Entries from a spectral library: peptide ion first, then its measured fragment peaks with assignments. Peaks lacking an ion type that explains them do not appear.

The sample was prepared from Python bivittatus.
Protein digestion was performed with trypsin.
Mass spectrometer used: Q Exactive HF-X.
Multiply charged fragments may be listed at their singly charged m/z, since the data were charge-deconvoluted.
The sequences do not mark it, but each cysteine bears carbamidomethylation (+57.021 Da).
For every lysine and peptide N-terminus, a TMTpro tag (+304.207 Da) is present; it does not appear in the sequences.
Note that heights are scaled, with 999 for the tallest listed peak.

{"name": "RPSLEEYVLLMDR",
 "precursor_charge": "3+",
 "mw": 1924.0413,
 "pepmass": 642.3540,
 "mass": [112.087, 136.076, 157.108, 158.092, 175.119, 231.162, 273.119, 290.145, 305.214, 404.160, 421.186, 517.244, 534.271, 628.374, 630.328, 647.354, 741.458, 746.422, 859.532, 870.500, 887.527, 909.486, 988.573, 999.542, 1016.569, 1020.513, 1038.529, 1149.559, 1151.638, 1162.601, 1167.570, 1179.632, 1250.706, 1278.701, 1391.785],
 "rel": [103, 265, 34, 105, 999, 61, 131, 44, 86, 97, 92, 37, 188, 145, 32, 311, 82, 211, 46, 76, 125, 105, 79, 154, 290, 43, 235, 34, 150, 32, 153, 550, 195, 724, 561],
 "assignment": ["Imm-R-NH3", "Imm-Y", "y1-H2O+", "y1-NH3+", "y1+", "b1++", "y2-NH3+", "y2+", "tag ion", "y3-NH3+", "y3+", "y4-NH3+", "y4+", "b3-NH3+", "y5-NH3+", "y5+", "b4-NH3+", "y6+", "a5+", "b5-NH3+", "b5+", "y7+", "a6+", "b6-NH3+", "b6+", "y8-H2O+", "y8+", "y9-H2O+", "a7+", "b7-NH3+", "y9+", "b7+", "a8+", "b8+", "b9+"]}
Assignment confidence: firm

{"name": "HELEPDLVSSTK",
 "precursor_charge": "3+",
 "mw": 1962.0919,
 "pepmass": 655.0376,
 "mass": [110.072, 185.092, 187.108, 213.087, 221.640, 243.134, 305.215, 324.119, 326.171, 342.130, 414.279, 425.240, 442.274, 451.320, 534.357, 543.321, 552.368, 571.316, 621.389, 639.400, 684.400, 708.422, 726.432, 785.448, 795.432, 813.443, 825.501, 910.496, 938.585, 1007.512, 1025.523, 1053.607, 1110.611, 1138.607, 1150.673],
 "rel": [34, 31, 14, 314, 33, 30, 64, 44, 172, 13, 32, 15, 159, 201, 27, 48, 159, 489, 12, 161, 407, 33, 440, 122, 27, 999, 94, 43, 15, 74, 585, 10, 49, 89, 16],
 "assignment": ["Imm-H", "internal PD-CO", "internal VS", "internal PD", "b1++", "internal EL", "tag ion", "internal EPD-H2O", "internal PDL", "internal EPD", "a1+", "internal PDLV", "b1+", "y1+", "y2-H2O+", "a2+", "y2+", "b2+", "y3-H2O+", "y3+", "b3+", "y4-H2O+", "y4+", "a4+", "b4-H2O+", "b4+", "y5+", "b5+", "y6+", "b6-H2O+", "b6+", "y7+", "a7+", "b7+", "y8+"]}
Assignment confidence: firm

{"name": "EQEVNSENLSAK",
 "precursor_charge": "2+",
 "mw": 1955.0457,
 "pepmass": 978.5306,
 "mass": [305.214, 406.262, 434.257, 451.320, 522.357, 534.321, 562.316, 609.389, 663.363, 691.358, 722.473, 762.432, 790.427, 836.516, 904.470, 965.559, 969.526, 991.501, 1052.591, 1102.528, 1120.544, 1149.608, 1166.633, 1217.563, 1234.587, 1265.702, 1319.673, 1347.671, 1394.745, 1416.689, 1434.702, 1487.727, 1505.746, 1522.804, 1956.051],
 "rel": [48, 29, 115, 161, 97, 14, 57, 150, 27, 151, 51, 23, 114, 81, 77, 32, 43, 39, 59, 15, 69, 12, 94, 12, 91, 45, 16, 89, 26, 30, 48, 35, 39, 29, 999],
 "assignment": ["tag ion", "a1+", "b1+", "y1+", "y2+", "a2+", "b2+", "y3+", "a3+", "b3+", "y4+", "a4+", "b4+", "y5+", "b5+", "y6+", "precursor-H2O++", "b6+", "y7+", "b7-H2O+", "b7+", "y8-NH3+", "y8+", "b8-NH3+", "b8+", "y9+", "a9+", "b9+", "y10+", "b10-H2O+", "b10+", "b11-H2O+", "b11+", "y11+", "precursor+"]}
Assignment confidence: firm